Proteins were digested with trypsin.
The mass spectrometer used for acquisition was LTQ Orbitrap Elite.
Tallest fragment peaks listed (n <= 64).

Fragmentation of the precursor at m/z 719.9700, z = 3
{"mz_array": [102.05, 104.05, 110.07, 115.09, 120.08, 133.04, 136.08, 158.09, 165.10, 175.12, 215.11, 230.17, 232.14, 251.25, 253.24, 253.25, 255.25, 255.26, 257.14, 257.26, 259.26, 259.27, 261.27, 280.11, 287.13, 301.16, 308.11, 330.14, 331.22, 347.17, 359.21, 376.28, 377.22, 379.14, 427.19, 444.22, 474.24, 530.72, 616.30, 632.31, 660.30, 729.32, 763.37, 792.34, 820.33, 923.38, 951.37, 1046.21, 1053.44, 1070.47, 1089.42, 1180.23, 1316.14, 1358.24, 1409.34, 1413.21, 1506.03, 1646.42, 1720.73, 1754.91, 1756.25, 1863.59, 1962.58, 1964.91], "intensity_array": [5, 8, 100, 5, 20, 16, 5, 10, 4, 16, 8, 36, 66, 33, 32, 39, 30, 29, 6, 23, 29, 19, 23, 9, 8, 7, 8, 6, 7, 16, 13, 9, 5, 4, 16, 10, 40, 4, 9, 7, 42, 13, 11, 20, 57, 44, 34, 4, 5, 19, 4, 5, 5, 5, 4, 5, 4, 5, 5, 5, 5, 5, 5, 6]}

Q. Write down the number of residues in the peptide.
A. 16 residues long.

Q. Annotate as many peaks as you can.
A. y1 +R at 175.12, y2 +G at 232.14, y3 +N(deam) at 347.17, y4 +P at 444.22, y6 +AT at 616.30, y7 +F at 763.37, y9 +FC(cam) at 1070.47, b1 +(tmt)-E at 359.21, b2 +N(deam) at 474.24, b4 +GE at 660.30, b5 +C(cam) at 820.33, b6 +M at 951.37, y1-NH3 at 158.09, y2-NH3 at 215.11, y3-NH3 at 330.14, y4-NH3 at 427.19, y9-NH3 at 1053.44, a1 at 331.22, a4 at 632.31, a5 at 792.34, a6 at 923.38, FC(cam)-CO internal at 280.11, FC(cam) internal at 308.11, C(cam)FA internal at 379.14, imm E at 102.05, imm M at 104.05, imm H at 110.07, imm F at 120.08, imm C(cam) at 133.04, tag ion at 230.17

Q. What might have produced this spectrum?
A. (tmt)-EN(deam)GEC(cam)MHFC(cam)FATPN(deam)GR (prob. 0.99)

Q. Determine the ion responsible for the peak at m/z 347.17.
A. The ion y3 gives the peak at m/z 347.17; it corresponds to the last 3 residues (NGR), charge 1+.